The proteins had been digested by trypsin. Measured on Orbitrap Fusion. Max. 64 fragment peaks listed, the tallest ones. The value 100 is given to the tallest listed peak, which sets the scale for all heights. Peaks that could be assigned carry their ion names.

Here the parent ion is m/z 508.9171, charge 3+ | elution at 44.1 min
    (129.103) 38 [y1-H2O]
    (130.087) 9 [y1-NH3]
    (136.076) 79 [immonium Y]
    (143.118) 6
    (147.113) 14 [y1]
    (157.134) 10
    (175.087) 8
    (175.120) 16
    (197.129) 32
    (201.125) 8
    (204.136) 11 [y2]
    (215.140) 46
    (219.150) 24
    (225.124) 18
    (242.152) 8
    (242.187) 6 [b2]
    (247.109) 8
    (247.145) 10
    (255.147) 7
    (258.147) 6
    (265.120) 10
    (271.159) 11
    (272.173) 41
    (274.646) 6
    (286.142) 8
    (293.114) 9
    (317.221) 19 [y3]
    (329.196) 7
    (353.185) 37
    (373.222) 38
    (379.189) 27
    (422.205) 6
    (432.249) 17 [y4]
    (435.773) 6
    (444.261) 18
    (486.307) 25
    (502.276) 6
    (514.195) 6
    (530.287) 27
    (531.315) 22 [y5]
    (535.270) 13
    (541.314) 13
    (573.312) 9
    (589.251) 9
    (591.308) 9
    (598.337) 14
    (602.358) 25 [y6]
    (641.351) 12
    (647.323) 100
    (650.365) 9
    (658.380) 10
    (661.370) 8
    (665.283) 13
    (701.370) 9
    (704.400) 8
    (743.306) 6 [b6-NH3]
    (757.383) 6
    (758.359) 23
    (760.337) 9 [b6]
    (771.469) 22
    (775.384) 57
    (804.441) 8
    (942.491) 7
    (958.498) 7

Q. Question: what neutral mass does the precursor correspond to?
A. First m/z − 1.00728, then × 3: 1523.729 Da.

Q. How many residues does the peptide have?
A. The peptide is 13 residues long.

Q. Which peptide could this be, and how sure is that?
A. KLENC[+58.0055]NYAVDLGK
Confidence in the match: almost certain

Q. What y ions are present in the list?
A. y1, y2, y3, y4, y5 and y6.

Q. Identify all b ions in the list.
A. b2 and b6.